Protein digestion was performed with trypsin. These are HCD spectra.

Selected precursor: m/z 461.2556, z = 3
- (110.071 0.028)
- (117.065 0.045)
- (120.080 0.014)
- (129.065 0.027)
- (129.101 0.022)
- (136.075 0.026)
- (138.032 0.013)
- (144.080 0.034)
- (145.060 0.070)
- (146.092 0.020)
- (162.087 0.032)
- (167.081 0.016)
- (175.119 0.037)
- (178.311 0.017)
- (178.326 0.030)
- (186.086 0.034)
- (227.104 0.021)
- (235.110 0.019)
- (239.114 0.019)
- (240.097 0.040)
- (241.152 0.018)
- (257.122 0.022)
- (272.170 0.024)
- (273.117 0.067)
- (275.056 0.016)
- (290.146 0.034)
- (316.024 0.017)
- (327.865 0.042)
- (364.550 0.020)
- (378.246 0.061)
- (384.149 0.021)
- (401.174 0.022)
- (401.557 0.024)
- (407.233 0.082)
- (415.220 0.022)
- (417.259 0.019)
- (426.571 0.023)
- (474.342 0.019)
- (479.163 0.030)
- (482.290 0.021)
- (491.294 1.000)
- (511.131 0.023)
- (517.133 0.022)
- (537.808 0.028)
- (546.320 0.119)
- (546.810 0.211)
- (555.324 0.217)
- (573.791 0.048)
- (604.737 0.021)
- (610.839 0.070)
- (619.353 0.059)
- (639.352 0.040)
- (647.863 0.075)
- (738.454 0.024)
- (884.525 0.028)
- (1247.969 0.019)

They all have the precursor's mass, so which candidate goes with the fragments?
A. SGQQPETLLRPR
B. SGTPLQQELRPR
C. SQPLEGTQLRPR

Candidate A. The counts of b and y ions that match are 11 for A, 5 for B and 3 for C.

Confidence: confident, 99%
Fragment ions: 175.12 is y1, 272.17 is y2, 378.25 is y6²⁺, 884.53 is y7, 491.29 is y8²⁺, 555.32 is y9²⁺, 619.35 is y10²⁺, 647.86 is y11²⁺, 145.06 is b2, 273.12 is b3, 401.17 is b4, 738.45 is y6-NH3, 482.29 is y8-H2O²⁺, 546.32 is y9-H2O²⁺, 546.81 is y9-NH3²⁺, 610.84 is y10-NH3²⁺, 639.35 is y11-NH3²⁺, 384.15 is b4-NH3, 117.07 is a2, 186.09 is internal GQ, 257.12 is internal QQ